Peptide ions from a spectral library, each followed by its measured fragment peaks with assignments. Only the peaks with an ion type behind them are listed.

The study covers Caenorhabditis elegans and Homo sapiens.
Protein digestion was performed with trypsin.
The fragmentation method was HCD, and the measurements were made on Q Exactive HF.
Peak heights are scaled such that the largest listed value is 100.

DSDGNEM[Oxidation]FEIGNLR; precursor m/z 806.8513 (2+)
120.081 [83] Imm-F
175.119 [63] y1
288.203 [27] y2
459.269 [100] y4
572.354 [63] y5
701.397 [75] y6
848.468 [73] y7
931.503 [32] y8-CH4SO
977.476 [27] y8-H2O
995.497 [25] y8
1060.540 [22] y9-CH4SO
Probability: 0.99

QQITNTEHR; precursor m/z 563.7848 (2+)
84.045 [33] Imm-E-H2O
86.097 [100] Imm-L/I
101.071 [44] a1
102.056 [26] Imm-E
110.072 [66] Imm-H
175.119 [94] y1
239.115 [48] b2-H2O
240.097 [42] b2-NH3
257.124 [26] b2
312.180 [51] y2
542.272 [27] y4
554.778 [77] parent-H2O++
656.312 [29] y5
757.361 [73] y6
870.445 [56] y7
Probability: 0.99

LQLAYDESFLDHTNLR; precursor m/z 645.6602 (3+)
136.076 [87] Imm-Y
157.134 [17] internal-LA-CO
175.119 [24] y1
185.129 [19] internal-LA
207.113 [27] internal-AY-CO
214.154 [14] a2
225.123 [31] b2-NH3
235.108 [18] internal-AY
242.150 [100] b2
245.077 [15] internal-DE
279.098 [18] internal-YD
350.134 [17] internal-AYD
355.235 [11] b3
402.246 [11] y3
503.293 [20] y4
551.785 [17] y9++
607.305 [11] y10-H2O++
640.353 [62] y5
673.819 [17] y11++
790.872 [19] y13++
868.467 [34] y7
1015.535 [27] y8
1102.566 [29] y9
1231.613 [15] y10
1346.636 [20] y11
Probability: 0.99

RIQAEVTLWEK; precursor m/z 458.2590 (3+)
101.072 [23] Imm-Q
102.056 [60] Imm-E
129.103 [54] y1-H2O
130.087 [34] y1-NH3
147.113 [70] y1
159.092 [49] Imm-W
173.129 [21] internal-VT-CO
183.113 [27] internal-VT-H2O
187.144 [39] internal-TL-CO
199.629 [20] b3++
201.088 [16] internal-AE
201.124 [25] internal-VT
215.140 [20] internal-TL
258.145 [36] y2-H2O
270.193 [28] b2
276.155 [26] y2
316.128 [16] internal-WE
398.252 [49] b3
441.294 [39] a4
452.265 [15] b4-NH3
462.235 [54] y3
469.289 [61] b4
570.340 [28] a5
575.321 [22] y4
598.332 [100] b5
676.368 [37] y5
775.441 [15] y6
Probability: 0.99